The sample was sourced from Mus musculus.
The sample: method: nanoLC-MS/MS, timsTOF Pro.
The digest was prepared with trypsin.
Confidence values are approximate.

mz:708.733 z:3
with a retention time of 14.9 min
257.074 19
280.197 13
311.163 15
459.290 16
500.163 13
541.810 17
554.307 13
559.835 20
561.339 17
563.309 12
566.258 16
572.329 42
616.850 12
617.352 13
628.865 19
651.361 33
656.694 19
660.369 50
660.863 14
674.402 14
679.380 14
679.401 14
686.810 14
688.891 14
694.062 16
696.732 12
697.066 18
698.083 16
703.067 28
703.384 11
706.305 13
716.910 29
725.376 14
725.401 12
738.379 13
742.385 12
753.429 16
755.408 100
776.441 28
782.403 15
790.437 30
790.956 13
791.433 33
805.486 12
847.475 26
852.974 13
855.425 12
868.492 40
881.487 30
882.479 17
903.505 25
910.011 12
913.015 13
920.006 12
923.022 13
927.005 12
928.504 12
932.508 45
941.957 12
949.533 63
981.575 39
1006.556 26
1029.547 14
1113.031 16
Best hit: LRGEALDLLH(cam)GSLFLSTPK - 0.40
Precursor neutral mass: 2123.177 Da
Ions assigned:
257.074 19 ?
280.197 13 ?
311.163 15 ?
459.290 16 ?
500.163 13 ?
541.810 17 ?
554.307 13 ?
559.835 20 ?
561.339 17 ?
563.309 12 y10-18^2
566.258 16 ?
572.329 42 ?
616.850 12 b11^2
617.352 13 b11^2 iso1
628.865 19 y11^2
651.361 33 b12-18^2
656.694 19 ?
660.369 50 b12^2
660.863 14 ?
674.402 14 y6-18
679.380 14 ?
679.401 14 ?
686.810 14 ?
688.891 14 ?
694.062 16 ?
696.732 12 ?
697.066 18 ?
698.083 16 ?
703.067 28 p-17^3
703.384 11 ?
706.305 13 ?
716.910 29 b13^2
725.376 14 ?
725.401 12 ?
738.379 13 b7-17
742.385 12 ?
753.429 16 ?
755.408 100 b7
776.441 28 ?
782.403 15 ?
790.437 30 b14^2
790.956 13 y14-17^2
791.433 33 ?
805.486 12 y7
847.475 26 ?
852.974 13 ?
855.425 12 ?
868.492 40 b8
881.487 30 b16-18^2
882.479 17 ?
903.505 25 ?
910.011 12 ?
913.015 13 ?
920.006 12 ?
923.022 13 ?
927.005 12 ?
928.504 12 ?
932.508 45 y9-17
941.957 12 ?
949.533 63 y9
981.575 39 b9
1006.556 26 ?
1029.547 14 ?
1113.031 16 ?